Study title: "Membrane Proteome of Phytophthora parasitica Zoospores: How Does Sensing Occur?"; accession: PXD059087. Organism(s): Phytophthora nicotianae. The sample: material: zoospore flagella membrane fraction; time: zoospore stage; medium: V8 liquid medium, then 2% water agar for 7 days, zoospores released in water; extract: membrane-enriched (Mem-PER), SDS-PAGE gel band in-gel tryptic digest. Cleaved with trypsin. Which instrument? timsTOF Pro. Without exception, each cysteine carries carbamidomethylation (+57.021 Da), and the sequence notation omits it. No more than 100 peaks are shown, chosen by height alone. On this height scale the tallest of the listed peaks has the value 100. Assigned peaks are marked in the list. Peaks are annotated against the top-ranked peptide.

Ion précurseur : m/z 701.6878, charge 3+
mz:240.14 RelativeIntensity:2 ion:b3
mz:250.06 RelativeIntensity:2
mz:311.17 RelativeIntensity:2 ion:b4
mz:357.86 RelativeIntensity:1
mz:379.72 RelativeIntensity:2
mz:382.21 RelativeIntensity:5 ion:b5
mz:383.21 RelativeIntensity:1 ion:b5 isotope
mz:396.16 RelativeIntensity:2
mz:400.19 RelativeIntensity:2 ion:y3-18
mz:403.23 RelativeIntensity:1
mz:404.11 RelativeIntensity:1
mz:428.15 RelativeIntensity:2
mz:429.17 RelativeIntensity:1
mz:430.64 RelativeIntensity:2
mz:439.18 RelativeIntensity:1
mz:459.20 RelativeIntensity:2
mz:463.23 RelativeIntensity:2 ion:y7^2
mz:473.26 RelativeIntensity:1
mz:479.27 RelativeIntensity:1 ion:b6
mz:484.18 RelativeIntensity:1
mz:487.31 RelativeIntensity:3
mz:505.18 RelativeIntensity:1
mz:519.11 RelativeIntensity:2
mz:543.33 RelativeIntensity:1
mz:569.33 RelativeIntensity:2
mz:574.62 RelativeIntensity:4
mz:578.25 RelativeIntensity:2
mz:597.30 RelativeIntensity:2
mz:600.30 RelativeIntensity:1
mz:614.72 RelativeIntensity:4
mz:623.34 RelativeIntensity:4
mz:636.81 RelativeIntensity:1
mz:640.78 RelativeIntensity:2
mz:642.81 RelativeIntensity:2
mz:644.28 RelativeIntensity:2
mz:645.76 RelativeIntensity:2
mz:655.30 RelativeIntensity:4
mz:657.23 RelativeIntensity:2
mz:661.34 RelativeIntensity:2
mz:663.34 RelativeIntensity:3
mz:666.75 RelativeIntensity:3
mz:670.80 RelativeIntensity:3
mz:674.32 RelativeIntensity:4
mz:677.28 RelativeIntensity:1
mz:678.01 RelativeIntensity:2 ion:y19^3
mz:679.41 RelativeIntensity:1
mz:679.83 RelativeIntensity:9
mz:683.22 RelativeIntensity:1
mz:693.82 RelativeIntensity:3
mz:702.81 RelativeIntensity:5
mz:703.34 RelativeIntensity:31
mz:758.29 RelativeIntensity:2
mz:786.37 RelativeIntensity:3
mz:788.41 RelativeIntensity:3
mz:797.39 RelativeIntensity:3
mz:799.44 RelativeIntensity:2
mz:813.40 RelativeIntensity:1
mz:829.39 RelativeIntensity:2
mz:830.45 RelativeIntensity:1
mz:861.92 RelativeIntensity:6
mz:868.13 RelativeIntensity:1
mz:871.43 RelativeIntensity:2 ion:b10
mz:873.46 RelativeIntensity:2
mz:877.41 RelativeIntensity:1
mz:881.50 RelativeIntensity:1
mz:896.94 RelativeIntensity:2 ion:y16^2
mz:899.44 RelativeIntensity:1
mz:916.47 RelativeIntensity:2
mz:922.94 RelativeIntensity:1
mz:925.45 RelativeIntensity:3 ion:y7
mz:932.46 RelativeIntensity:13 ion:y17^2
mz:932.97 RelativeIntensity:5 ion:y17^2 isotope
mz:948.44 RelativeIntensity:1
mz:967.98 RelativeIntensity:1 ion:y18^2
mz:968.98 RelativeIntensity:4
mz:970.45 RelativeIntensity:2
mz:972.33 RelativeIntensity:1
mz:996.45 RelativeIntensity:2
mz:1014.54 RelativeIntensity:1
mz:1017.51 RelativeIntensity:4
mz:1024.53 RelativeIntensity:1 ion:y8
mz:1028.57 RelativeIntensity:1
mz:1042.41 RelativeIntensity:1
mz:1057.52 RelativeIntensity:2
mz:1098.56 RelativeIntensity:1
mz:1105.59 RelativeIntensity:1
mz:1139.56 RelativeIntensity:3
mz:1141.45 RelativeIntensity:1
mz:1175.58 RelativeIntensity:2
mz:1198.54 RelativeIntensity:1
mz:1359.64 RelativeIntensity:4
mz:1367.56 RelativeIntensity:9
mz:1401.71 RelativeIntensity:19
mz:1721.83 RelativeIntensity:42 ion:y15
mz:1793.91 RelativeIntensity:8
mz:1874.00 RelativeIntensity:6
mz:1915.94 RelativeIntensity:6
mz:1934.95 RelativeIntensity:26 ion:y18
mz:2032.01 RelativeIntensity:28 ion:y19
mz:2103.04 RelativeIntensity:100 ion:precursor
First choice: APAAAPATGYHAVHQIEQDR (highly likely)
Modifications: none
Chemical formula: C91H139N29O29
Calculated mass: 2102.0293 Da
Explained intensity: 50%
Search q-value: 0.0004
Observed mass: 2102.042 Da